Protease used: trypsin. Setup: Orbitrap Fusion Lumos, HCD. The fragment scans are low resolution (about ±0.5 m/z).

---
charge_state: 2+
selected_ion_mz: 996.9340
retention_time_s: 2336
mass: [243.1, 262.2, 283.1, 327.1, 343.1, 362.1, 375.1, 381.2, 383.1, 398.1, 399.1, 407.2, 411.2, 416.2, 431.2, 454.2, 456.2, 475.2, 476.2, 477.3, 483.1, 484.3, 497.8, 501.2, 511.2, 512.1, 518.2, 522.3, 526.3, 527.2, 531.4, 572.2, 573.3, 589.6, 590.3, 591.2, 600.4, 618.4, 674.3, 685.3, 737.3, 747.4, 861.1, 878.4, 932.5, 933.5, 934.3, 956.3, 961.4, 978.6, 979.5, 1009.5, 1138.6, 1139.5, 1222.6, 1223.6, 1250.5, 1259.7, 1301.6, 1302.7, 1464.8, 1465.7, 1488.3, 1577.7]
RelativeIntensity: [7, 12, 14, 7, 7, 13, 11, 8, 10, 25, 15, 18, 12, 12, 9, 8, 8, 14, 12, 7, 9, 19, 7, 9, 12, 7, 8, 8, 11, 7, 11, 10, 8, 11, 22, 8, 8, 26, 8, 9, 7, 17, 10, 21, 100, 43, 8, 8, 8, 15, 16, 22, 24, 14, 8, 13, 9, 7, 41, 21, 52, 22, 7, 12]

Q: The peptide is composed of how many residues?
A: The peptide has 17 residues.

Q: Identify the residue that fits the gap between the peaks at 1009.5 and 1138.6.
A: The two peaks differ by 129.1; this matches glutamate (E), residue mass 129.0.

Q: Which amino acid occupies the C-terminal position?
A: That is lysine (K).

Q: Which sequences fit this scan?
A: EGNDLYYEMMESGVIDK
Posterior probability: 99%

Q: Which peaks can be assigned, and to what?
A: [(262.2, "y2"), (283.1, "b3-H2O"), (375.1, "y3"), (398.1, "b4-H2O"), (416.2, "b4"), (501.2, "a5"), (511.2, "b5-H2O"), (531.4, "y5"), (600.4, "y6-H2O"), (618.4, "y6"), (674.3, "b6-H2O"), (747.4, "y7"), (878.4, "y8"), (932.5, "y16++"), (1009.5, "y9"), (1138.6, "y10"), (1139.5, "y10 M+1"), (1301.6, "y11"), (1302.7, "y11 M+1"), (1464.8, "y12"), (1465.7, "y12 M+1"), (1577.7, "y13")]

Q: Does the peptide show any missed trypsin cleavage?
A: Count: 0.

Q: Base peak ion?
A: What appears at m/z 932.5 is y16++, namely the last 16 residues (GNDLYYEMMESGVIDK), charge 2+.

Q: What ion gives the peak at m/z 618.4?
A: m/z 618.4 corresponds to y6, i.e. the last 6 residues (SGVIDK), charge 1+.